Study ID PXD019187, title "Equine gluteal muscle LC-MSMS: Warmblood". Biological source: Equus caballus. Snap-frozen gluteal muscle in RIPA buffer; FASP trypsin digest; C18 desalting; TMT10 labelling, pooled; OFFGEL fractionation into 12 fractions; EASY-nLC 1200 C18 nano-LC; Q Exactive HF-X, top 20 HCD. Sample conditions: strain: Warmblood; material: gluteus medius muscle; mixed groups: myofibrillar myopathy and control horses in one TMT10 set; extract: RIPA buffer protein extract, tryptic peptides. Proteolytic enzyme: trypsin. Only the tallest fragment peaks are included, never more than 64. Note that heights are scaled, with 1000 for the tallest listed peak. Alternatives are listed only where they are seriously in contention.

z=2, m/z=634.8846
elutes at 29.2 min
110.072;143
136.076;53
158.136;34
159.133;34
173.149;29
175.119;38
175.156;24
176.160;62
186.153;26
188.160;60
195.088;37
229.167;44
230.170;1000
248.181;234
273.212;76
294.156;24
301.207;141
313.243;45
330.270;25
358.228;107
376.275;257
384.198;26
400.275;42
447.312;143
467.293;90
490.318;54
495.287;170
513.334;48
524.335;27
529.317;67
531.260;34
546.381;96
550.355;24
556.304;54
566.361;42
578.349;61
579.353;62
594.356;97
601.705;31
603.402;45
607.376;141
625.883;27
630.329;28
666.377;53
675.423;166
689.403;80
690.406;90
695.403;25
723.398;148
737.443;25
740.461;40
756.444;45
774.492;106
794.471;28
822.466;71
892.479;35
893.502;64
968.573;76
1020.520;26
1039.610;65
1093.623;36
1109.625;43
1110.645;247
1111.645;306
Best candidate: [TMT6plex]-AGHVEVAK[TMT6plex], probability 0.99
Elemental formula: C51[13C]8H99N13[15N]2O15
Theoretical neutral mass: 1267.7654 Da
Mass error: -8.5 ppm
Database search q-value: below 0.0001
Protein match: Ankyrin-1 (ANK1, A0A3Q2H0W2)
Species: Equus caballus
Measured neutral mass: 1267.755 Da
Order taken from the database: none
Fragment assignments:
* 230.170 = tag ion
* 376.275 = y1
* 495.287 = b3
* 675.423 = y4
* 723.398 = b5
* 110.072 = imm(H)
* 447.312 = y2
* 301.207 = b1
* 358.228 = b2
* 774.492 = y5
* 594.356 = b4
* 546.381 = y3
* 467.293 = a3
* 968.573 = y7
* 273.212 = a1
* 822.466 = b6
* 893.502 = b7
* 566.361 = a4
* 794.471 = a6
* 625.883 = p-H2O++
* 695.403 = a5
* 294.156 = internal-GHV